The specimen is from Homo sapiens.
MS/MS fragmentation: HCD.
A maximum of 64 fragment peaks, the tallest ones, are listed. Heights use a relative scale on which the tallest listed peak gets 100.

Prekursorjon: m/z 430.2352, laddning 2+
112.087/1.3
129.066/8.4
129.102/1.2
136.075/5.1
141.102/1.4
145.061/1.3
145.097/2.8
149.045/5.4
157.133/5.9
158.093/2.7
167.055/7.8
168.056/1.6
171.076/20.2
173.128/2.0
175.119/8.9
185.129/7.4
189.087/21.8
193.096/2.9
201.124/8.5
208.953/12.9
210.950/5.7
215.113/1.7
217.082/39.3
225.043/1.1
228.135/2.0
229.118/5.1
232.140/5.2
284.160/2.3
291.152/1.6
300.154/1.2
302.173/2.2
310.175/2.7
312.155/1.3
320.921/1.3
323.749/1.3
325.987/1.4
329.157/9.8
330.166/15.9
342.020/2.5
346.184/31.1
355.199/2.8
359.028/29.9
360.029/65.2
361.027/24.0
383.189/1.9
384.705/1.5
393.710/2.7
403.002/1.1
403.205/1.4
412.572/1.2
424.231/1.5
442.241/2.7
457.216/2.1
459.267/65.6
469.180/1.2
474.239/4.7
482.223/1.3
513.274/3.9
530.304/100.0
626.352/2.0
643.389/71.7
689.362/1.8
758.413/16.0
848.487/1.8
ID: TDLALNGR, probability 99%
Modified residues: none; Formula: C35H62N12O13; Precursor error: -0.1 ppm; Explained intensity: 64%; Protein: Zona pellucida-like domain-containing protein 1 (ZPLD1, Q8TCW7); Location: 66-73; Species: Homo sapiens
Fragment ions:
112.087/1.3 <imm R-NH3>
129.066/8.4 <?>
129.102/1.2 <?>
136.075/5.1 <?>
141.102/1.4 <?>
145.061/1.3 <?>
145.097/2.8 <?>
149.045/5.4 <?>
157.133/5.9 <internal LA-CO>
158.093/2.7 <y1-NH3>
167.055/7.8 <?>
168.056/1.6 <?>
171.076/20.2 <?>
173.128/2.0 <?>
175.119/8.9 <y1>
185.129/7.4 <internal LA>
189.087/21.8 <a2>
193.096/2.9 <?>
201.124/8.5 <internal DL-CO>
208.953/12.9 <?>
210.950/5.7 <?>
215.113/1.7 <y2-NH3>
217.082/39.3 <b2>
225.043/1.1 <?>
228.135/2.0 <internal LN>
229.118/5.1 <internal DL>
232.140/5.2 <y2>
284.160/2.3 <?>
291.152/1.6 <?>
300.154/1.2 <internal DLA>
302.173/2.2 <a3>
310.175/2.7 <?>
312.155/1.3 <b3-H2O>
320.921/1.3 <?>
323.749/1.3 <?>
325.987/1.4 <?>
329.157/9.8 <y3-NH3>
330.166/15.9 <b3>
342.020/2.5 <?>
346.184/31.1 <y3>
355.199/2.8 <?>
359.028/29.9 <?>
360.029/65.2 <?>
361.027/24.0 <?>
383.189/1.9 <b4-H2O>
384.705/1.5 <?>
393.710/2.7 <?>
403.002/1.1 <?>
403.205/1.4 <?>
412.572/1.2 <?>
424.231/1.5 <?>
442.241/2.7 <y4-NH3>
457.216/2.1 <?>
459.267/65.6 <y4>
469.180/1.2 <?>
474.239/4.7 <?>
482.223/1.3 <?>
513.274/3.9 <y5-NH3>
530.304/100.0 <y5>
626.352/2.0 <?>
643.389/71.7 <y6>
689.362/1.8 <?>
758.413/16.0 <y7>
848.487/1.8 <?>